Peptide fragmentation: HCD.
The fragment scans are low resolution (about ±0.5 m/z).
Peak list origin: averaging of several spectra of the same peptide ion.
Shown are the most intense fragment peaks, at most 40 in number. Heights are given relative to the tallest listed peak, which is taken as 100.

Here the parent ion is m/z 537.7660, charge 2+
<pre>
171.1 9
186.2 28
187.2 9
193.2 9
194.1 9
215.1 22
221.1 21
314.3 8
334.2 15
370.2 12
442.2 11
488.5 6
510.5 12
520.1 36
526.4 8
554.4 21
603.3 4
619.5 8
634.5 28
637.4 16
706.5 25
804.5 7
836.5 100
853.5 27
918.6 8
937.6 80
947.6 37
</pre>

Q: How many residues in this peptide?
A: Number of residues: 10.

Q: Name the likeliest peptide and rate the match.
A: HTMALTSEGK (very high, 99%)

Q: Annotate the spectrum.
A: 186.2 [y2-H2O]; 221.1 [b2-H2O]; 370.2 [b3]; 526.4 [a5]; 554.4 [b5]; 634.5 [y6]; 637.4 [b6-H2O]; 836.5 [y8]; 853.5 [b8-H2O]; 937.6 [y9]